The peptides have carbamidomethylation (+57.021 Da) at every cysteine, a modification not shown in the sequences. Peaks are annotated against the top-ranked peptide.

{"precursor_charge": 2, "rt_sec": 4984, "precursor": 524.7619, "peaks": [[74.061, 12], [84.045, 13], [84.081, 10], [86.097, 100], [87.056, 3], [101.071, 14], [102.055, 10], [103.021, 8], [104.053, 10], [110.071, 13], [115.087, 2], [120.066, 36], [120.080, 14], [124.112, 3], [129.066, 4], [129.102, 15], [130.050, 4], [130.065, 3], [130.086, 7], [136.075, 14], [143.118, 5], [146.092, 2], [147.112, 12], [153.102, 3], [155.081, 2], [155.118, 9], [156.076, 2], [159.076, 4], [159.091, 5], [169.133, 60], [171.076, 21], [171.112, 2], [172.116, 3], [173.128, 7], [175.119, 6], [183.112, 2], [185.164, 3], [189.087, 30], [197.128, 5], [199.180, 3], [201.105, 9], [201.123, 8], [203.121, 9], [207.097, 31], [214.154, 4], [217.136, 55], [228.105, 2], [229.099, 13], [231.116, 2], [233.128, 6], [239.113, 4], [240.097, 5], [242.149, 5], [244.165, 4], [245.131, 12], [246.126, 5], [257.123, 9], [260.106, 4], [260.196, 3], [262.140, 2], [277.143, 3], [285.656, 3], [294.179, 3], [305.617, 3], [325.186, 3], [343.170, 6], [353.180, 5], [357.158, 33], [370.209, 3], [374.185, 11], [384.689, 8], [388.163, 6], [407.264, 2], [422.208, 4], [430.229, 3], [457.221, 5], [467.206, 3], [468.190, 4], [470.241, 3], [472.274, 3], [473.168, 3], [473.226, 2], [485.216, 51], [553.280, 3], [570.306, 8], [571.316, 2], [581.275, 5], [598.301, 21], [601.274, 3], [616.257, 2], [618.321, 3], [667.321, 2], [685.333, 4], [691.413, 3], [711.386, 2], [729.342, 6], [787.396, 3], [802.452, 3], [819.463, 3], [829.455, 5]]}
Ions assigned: 120.066 is y1, 207.097 is y2, 245.131 is b2, 473.226 is b4, 729.342 is b6, 102.055 is y1-18, 189.087 is y2-18, 430.229 is y4-18, 217.136 is a2, 357.158 is PMQ internal, 370.209 is QQI internal, 388.163 is MQQ internal, 485.216 is PMQQ internal, 598.301 is PMQQI internal, 685.333 is PMQQIS internal, 74.061 is immonium T, 84.045 is immonium Q-17, 86.097 is immonium L/I, 101.071 is immonium Q, 104.053 is immonium M
Rank 1: LMPMQQIST
ID confidence: high, 99%
Not ruled out: -
Mass error: -0.0 ppm; Share of listed intensity explained: 49%; Bonds covered: 5 of 8; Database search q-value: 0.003; Source protein: Succinyl-CoA:3-ketoacid coenzyme A transferase 1, mitochondrial (Oxct1, Q9D0K2); Location: 512-520; Taxon: Mus musculus; Specificity: one end was not made by the enzyme

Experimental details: Sample origin: Mus musculus. Recorded for this sample: material: whole brain; genotype: microglia-specific Grb2 knockout (Cx3cr1-Cre Grb2 fl/fl); health: hydrocephalus. Digestion: trypsin. The instrument was Q Exactive Plus, and the fragmentation method was HCD.